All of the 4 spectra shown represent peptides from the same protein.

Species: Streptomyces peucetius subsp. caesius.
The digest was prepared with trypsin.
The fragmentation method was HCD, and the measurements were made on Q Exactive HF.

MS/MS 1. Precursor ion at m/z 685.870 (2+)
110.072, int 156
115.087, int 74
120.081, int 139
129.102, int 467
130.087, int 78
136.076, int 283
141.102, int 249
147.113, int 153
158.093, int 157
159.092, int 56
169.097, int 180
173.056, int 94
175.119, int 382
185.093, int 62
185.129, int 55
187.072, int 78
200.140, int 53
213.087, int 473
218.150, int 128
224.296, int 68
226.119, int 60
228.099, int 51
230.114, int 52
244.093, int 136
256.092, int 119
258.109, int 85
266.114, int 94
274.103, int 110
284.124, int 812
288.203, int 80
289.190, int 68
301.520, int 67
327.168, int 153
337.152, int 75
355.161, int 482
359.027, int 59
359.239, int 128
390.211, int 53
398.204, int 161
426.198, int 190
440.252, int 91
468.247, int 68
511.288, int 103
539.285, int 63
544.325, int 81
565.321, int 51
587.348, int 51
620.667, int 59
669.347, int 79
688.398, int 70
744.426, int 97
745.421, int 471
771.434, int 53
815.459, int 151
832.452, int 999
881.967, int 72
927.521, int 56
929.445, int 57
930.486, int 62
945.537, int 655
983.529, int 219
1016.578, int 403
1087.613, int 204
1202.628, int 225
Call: APDAALSGTVEALR
Confidence in the match: 99%
What each peak is: 175.119: y1, 288.203: y2, 359.239: y3, 587.348: y5, 688.398: y6, 745.421: y7, 832.452: y8, 945.537: y9, 1016.578: y10, 1087.613: y11, 1202.628: y12, 169.097: b2, 284.124: b3, 355.161: b4, 426.198: b5, 539.285: b6, 158.093: y1-NH3, 927.521: y9-H2O, 266.114: b3-H2O, 337.152: b4-H2O, 141.102: a2, 327.168: a4, 398.204: a5, 511.288: a6, 185.093: internal PD-CO, 185.129: internal AL, 187.072: internal DA, 213.087: internal PD, 258.109: internal DAA, 468.247: internal PDAAL

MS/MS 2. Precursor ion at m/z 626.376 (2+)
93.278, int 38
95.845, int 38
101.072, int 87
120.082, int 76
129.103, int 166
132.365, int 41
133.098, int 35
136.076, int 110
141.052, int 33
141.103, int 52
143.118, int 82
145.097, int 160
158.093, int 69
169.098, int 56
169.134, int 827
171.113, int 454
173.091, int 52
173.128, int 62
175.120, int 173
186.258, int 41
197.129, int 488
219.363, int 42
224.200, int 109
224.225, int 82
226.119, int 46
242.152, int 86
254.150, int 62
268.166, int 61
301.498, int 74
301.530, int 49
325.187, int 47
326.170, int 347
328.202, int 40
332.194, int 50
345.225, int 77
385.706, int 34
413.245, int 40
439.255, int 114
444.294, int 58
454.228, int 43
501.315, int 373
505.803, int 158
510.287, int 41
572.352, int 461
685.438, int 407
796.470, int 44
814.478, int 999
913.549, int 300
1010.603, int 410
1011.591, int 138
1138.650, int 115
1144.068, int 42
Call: IGAPVELAGVAVR
Confidence in the match: 99%
What each peak is: 175.120: y1, 345.225: y3, 444.294: y4, 501.315: y5, 572.352: y6, 685.438: y7, 814.478: y8, 913.549: y9, 1010.603: y10, 505.803: y10++, 1138.650: y12, 171.113: b2, 242.152: b3, 158.093: y1-NH3, 328.202: y3-NH3, 796.470: y8-H2O, 143.118: a2, 141.103: internal AP-CO, 169.098: internal AP, 169.134: internal PV-CO, 197.129: internal PV, 226.119: internal GAP, 268.166: internal APV, 325.187: internal GAPV, 326.170: internal PVE, 439.255: internal PVEL

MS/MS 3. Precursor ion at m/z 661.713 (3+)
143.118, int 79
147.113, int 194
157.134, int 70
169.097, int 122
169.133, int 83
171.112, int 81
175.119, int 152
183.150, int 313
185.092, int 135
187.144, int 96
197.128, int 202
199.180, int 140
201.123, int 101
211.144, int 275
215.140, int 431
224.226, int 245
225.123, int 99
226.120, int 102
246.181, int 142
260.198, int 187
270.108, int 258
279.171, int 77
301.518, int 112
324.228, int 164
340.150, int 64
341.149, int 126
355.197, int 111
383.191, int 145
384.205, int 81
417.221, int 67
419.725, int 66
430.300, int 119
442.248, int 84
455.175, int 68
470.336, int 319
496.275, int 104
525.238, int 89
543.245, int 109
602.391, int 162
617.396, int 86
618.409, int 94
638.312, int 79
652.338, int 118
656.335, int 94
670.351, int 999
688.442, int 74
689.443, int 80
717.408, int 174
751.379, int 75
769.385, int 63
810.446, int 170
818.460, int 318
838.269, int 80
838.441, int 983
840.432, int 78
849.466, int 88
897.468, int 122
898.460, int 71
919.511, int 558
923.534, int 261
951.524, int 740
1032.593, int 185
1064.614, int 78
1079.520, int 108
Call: VREGIDPALITTDATALVK
Confidence in the match: 99%
What each peak is: 147.113: y1, 246.181: y2, 430.300: y4, 602.391: y6, 717.408: y7, 818.460: y8, 919.511: y9, 1032.593: y10, 670.351: b6, 384.205: b7++, 838.441: b8, 419.725: b8++, 951.524: b9, 1064.614: b10, 652.338: b6-H2O, 810.446: a8, 923.534: a9, 143.118: internal GI-CO, 169.097: internal PA, 171.112: internal GI, 187.144: internal IT-CO, 197.128: internal IT-H2O, 215.140: internal IT, 383.191: internal GIDP

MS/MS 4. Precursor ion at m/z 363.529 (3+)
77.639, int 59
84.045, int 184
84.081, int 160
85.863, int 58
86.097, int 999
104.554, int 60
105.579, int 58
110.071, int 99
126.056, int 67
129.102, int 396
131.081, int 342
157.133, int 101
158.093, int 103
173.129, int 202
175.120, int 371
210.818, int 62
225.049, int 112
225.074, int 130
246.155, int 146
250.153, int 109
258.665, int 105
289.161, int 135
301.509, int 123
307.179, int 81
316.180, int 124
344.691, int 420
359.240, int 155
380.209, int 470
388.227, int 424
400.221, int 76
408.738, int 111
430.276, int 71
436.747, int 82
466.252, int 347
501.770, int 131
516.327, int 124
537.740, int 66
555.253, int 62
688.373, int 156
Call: ESLAGDKVNR
Confidence in the match: 99%
What each peak is: 175.120: y1, 289.161: y2, 388.227: y3, 516.327: y4, 258.665: y4++, 316.180: y5++, 688.373: y6, 344.691: y6++, 380.209: y7++, 436.747: y8++, 158.093: y1-NH3, 250.153: y4-NH3++, 307.179: y5-H2O++, 400.221: internal GDKV, 84.045: Imm-E-H2O, 84.081: Imm-K-NH3, 86.097: Imm-L/I

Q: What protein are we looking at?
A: Homoserine dehydrogenase (OGH68_24980, A0ABY6IKF8).

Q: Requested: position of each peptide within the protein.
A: IGAPVELAGVAVR (35-47), VREGIDPALITTDATALVK (52-70), ESLAGDKVNR (145-154), APDAALSGTVEALR (399-412).

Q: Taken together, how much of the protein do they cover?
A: 56 of 429 residues covered (13%).